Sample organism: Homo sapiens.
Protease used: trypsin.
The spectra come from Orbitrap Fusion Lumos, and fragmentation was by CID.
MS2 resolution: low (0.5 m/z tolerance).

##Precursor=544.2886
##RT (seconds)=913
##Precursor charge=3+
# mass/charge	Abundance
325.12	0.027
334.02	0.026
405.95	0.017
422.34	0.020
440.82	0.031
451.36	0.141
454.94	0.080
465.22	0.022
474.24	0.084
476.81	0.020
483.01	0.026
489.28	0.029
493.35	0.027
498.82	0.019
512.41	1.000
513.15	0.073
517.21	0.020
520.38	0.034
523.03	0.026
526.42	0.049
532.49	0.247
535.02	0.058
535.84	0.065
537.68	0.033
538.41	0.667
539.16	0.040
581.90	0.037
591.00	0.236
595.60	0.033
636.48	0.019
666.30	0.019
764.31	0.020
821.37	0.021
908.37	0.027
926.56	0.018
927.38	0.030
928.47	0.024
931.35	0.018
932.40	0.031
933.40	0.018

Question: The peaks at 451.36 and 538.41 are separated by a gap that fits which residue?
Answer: Gap 87.05: serine (S), residue mass 87.03.

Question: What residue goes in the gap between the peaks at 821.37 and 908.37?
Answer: A gap of 87.00 fits serine (S), residue mass 87.03.

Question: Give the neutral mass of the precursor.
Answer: Result 1629.844 Da; calc: (m/z − 1.00728) × 3.

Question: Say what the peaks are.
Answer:
451.36: y1 +K(tmtpro)
538.41: y2 +S
821.37: b5
908.37: b6 +S
454.94: b6 2+
591.00: b9 2+ +GQS
520.38: y2-H2O
474.24: b7-H2O 2+
581.90: b9-H2O 2+

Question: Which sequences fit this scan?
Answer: (tmtpro)-DSEQGSGQSK(tmtpro), probability 99%

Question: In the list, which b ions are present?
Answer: b5, b6 and b9.

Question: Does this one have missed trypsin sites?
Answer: Missed cleavages: none.

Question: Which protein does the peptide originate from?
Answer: Protein PRRC2B (PRRC2B, Q5JSZ5), residues 1726 to 1735.